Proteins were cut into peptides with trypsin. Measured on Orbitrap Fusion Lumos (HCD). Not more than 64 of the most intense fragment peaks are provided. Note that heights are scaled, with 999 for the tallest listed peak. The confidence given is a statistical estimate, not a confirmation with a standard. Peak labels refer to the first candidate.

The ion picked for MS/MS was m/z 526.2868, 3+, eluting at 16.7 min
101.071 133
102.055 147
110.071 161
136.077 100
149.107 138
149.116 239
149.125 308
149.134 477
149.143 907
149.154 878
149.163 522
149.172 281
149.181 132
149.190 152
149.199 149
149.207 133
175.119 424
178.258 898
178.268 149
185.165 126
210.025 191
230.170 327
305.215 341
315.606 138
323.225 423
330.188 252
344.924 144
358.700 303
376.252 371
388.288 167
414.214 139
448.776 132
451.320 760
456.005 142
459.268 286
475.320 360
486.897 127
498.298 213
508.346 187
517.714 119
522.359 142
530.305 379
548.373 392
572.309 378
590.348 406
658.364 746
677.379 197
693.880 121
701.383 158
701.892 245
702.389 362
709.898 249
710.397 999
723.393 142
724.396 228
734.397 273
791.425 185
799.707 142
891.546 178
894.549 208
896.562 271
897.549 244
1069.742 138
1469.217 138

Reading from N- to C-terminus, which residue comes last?
It is arginine (R).

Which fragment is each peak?
ion	m/z
immonium Q	101.071
y1	175.119
cleaved tag	305.215
b1	376.252
y5	459.268
b2	475.320
y6	530.305
b3	590.348
y8	658.364
b4	677.379
b5	734.397
b6	791.425

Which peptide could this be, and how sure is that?
[TMTpro]-AVDSGGQGAAAAAAR, confident, 99%

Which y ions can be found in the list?
y1, y5, y6 and y8.

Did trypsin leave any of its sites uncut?
None.

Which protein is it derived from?
Ubiquitin carboxyl-terminal hydrolase MINDY-2 (Mindy2, Q6PDI6), residues 41 to 55.